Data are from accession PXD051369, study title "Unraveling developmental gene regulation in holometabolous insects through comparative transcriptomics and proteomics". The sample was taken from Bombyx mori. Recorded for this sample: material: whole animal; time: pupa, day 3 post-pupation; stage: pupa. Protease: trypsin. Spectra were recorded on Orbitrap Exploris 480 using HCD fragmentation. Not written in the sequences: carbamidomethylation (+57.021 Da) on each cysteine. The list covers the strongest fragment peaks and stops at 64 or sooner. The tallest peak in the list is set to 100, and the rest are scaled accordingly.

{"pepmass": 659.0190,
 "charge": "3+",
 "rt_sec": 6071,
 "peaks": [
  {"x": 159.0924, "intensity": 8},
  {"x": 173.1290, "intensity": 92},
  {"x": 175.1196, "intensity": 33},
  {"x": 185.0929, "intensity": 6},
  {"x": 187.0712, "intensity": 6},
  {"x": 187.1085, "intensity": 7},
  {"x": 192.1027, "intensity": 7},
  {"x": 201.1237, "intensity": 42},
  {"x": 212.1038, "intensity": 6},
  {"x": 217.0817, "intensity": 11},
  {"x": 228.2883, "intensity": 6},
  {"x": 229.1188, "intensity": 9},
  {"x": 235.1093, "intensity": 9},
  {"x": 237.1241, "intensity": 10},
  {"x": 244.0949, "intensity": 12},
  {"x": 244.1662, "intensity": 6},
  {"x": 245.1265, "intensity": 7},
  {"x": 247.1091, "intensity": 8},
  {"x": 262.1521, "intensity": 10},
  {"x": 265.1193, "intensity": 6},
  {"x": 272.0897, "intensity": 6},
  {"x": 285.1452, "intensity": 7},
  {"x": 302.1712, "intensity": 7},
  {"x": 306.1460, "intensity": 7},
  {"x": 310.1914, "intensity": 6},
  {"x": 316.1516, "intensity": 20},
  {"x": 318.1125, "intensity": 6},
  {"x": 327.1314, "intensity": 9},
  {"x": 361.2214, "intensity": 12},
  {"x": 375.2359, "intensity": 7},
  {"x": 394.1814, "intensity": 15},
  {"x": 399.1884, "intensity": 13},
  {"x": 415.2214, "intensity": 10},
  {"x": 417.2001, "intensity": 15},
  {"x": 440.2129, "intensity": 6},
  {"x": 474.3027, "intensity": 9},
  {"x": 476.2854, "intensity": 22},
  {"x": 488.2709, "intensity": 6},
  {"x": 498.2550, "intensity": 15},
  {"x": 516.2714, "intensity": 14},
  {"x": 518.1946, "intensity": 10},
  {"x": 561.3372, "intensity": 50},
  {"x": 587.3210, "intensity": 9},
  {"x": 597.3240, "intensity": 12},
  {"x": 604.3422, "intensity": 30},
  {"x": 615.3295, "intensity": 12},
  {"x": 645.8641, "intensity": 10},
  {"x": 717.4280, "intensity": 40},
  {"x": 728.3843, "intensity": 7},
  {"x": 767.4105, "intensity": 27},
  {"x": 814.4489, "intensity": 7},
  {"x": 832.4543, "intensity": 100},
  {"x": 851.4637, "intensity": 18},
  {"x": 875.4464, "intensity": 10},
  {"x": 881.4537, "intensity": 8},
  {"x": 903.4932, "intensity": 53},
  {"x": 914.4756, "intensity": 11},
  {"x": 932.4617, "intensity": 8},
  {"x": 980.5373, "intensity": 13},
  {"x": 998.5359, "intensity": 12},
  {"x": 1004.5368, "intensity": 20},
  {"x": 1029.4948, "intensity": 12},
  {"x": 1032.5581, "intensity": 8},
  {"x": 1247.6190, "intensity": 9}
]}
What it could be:
- SLTDVVLDQTAN(deam)GVSLVSR	high, 99%
Modifications: deamidation on N12
Formula: C83H143N23O32
Calculated monoisotopic mass: 1974.0269 Da
Precursor error: +4.2 ppm
Backbone bonds with an ion: 15 of 18
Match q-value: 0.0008
Protein: Serpin-5 (692688, Q6Q2D5)
Protein positions: 88-106
Organism: Bombyx mori
Precursor neutral mass: 1974.035 Da
Assignments:
173.1290 a2
175.1196 y1
187.0712 internal AN(deam)
187.1085 internal VS
201.1237 b2
217.0817 internal TD
229.1188 internal LD
244.0949 internal DQ
245.1265 y2-NH3
262.1521 y2
302.1712 b3
316.1516 internal TDV
361.2214 y3
399.1884 b4-H2O
415.2214 internal TDVV
417.2001 b4
474.3027 y4
488.2709 a5
498.2550 b5-H2O
516.2714 b5
561.3372 y5
597.3240 b6-H2O
615.3295 b6
717.4280 y7
814.4489 y8-H2O
832.4543 y8
903.4932 y9
1004.5368 y10
1247.6190 y12